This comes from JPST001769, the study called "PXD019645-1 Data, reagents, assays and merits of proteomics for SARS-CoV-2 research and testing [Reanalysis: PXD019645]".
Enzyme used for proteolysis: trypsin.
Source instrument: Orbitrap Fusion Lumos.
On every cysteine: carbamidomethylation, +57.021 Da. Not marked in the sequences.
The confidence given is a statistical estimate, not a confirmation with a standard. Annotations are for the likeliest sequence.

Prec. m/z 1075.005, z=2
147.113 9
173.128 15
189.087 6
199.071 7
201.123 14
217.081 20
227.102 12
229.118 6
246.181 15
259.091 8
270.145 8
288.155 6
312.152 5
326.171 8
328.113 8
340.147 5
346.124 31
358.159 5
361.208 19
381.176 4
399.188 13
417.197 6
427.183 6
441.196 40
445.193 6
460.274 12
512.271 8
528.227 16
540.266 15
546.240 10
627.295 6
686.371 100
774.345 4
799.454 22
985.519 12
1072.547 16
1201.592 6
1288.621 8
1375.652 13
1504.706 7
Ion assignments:
147.11 → y1 +K
246.18 → y2 +V
361.21 → y3 +D
460.27 → y4 +V
686.37 → y6 +PE
799.45 → y7 +L
985.52 → y9 +GE
1072.55 → y10 +S
1201.59 → y11 +E
1288.62 → y12 +S
1375.65 → y13 +S
1504.71 → y14 +E
201.12 → b2 +SL
288.16 → b3 +S
417.20 → b4 +E
546.24 → b5 +E
774.35 → b7 +VE
270.15 → b3-H2O
399.19 → b4-H2O
528.23 → b5-H2O
627.30 → b6-H2O
173.13 → a2
189.09 → internal-SE-CO
199.07 → internal-SE-H2O
217.08 → internal-SE
227.10 → internal-PE
229.12 → internal-EV
259.09 → internal-EE
326.17 → internal-PEV
328.11 → internal-SEE-H2O
340.15 → internal-EEV-H2O
346.12 → internal-SEE
358.16 → internal-EEV
441.20 → internal-PEVD
445.19 → internal-SEEV
540.27 → internal-PEVDV
Candidate peptides: {"SLSEEVESSESGELPEVDVK": "99%"}
Modifications: none; Elemental formula: C89H145N21O40; Theoretical neutral mass: 2147.9958 Da; Measured neutral mass: 2147.995 Da; Residues the ladder does not order: S1-L2, G12-E13, P15-E16